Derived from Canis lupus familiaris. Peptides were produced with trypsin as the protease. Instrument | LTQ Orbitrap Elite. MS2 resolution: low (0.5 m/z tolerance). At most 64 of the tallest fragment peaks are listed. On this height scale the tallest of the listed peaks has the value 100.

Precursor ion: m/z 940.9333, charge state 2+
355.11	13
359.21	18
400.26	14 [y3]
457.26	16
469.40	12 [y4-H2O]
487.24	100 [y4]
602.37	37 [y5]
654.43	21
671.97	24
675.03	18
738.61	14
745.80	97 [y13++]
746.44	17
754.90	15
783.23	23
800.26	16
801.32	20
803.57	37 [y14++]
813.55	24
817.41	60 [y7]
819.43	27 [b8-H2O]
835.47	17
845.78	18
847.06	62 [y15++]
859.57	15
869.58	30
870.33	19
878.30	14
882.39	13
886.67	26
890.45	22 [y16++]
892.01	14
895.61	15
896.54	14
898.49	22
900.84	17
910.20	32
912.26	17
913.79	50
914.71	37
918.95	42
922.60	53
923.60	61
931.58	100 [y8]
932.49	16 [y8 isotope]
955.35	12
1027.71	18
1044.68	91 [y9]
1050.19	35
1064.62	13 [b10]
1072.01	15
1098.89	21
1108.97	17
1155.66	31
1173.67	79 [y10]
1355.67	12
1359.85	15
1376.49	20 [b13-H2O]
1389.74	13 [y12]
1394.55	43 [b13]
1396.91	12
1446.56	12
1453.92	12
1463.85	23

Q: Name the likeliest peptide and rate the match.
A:
1) TSSDTSEELNSQDSPRK (prob. 99%)

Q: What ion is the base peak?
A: m/z 931.58 is due to y8, that is, the last 8 residues (NSQDSPRK), charge 1+.